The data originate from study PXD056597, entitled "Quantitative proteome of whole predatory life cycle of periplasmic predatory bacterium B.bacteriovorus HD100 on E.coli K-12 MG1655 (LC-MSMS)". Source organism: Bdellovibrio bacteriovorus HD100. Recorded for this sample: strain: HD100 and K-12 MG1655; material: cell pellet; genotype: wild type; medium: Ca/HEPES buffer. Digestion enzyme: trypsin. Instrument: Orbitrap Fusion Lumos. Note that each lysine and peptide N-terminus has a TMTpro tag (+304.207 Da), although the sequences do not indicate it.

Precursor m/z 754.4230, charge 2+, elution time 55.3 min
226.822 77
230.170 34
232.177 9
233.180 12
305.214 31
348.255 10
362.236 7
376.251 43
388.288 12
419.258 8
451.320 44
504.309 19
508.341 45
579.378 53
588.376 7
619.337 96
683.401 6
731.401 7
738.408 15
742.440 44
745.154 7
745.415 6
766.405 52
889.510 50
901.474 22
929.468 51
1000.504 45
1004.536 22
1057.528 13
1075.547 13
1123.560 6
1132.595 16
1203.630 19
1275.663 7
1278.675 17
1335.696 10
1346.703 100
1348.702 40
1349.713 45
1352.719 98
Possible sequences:
* AQDFYAGK, probability 0.99
Mods: only the fixed ones; Monoisotopic mass: 1506.8328 Da; Matched intensity: 55%; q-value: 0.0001; From protein: ABC-type dipeptide/oligopeptide/nickel transport systems (oppA, Q6MLN5); Measured neutral mass: 1506.831 Da; Order not shown by the fragments: none
Peak labels:
- 451.320: y1 +K
- 508.341: y2 +G
- 579.378: y3 +A
- 742.440: y4 +Y
- 889.510: y5 +F
- 1004.536: y6 +D
- 1132.595: y7 +Q
- 376.251: b1 +A
- 504.309: b2 +Q
- 619.337: b3 +D
- 766.405: b4 +F
- 929.468: b5 +Y
- 1000.504: b6 +A
- 1057.528: b7 +G
- 348.255: a1
- 738.408: a4
- 901.474: a5
- 745.415: precursor-H2O(2+)
- 305.214: whole tag